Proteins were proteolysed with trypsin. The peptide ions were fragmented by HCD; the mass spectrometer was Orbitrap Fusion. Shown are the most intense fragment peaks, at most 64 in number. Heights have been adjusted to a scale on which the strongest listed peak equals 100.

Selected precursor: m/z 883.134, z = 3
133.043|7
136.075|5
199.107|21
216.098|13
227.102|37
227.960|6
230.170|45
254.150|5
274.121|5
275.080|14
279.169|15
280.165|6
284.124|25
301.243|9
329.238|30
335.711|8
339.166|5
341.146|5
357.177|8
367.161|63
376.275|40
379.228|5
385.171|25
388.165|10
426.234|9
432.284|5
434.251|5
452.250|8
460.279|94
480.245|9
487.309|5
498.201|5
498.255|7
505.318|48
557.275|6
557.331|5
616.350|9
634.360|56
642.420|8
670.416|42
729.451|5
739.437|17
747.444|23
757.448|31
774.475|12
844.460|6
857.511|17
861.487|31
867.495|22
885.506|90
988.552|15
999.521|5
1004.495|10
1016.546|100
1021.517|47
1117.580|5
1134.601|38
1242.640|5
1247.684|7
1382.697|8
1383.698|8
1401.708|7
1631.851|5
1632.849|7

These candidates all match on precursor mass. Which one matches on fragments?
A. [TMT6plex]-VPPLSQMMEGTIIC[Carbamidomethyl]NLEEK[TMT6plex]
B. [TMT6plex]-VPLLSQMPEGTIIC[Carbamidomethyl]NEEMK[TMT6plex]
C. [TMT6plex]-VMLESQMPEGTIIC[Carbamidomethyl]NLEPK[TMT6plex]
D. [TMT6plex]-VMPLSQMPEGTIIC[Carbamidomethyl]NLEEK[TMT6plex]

D fits best.

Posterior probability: 99%
Peak identities:
133.04  immonium C(cam)
199.11  PE-CO internal
216.10  SQ internal
227.10  PE internal
230.17  intact tag
274.12  IC[Carbamidomethyl] internal
275.08  C[Carbamidomethyl]N internal
284.12  PEG internal
301.24  a1
329.24  b1
339.17  NLE-H2O internal
357.18  NLE internal
376.28  y1
385.17  PEGT internal
388.17  IC[Carbamidomethyl]N internal
426.23  PLSQ internal
432.28  a2
460.28  b2
487.31  y2-H2O
498.26  PEGTI internal
505.32  y2
557.28  PLSQM internal
557.33  b3
616.35  y3-H2O
634.36  y3
642.42  a4
670.42  b4
729.45  a5
739.44  b5-H2O
747.44  y4
757.45  b5
844.46  y5-NH3
857.51  a6
861.49  y5
867.50  b6-H2O
885.51  b6
988.55  a7
999.52  b7-NH3
1004.50  y6-NH3
1016.55  b7
1021.52  y6
1117.58  y7-NH3
1134.60  y7
1242.64  b9
1247.68  y8
1382.70  b11-H2O
1383.70  b11-H2O iso1
1631.85  y12
1632.85  y12 iso1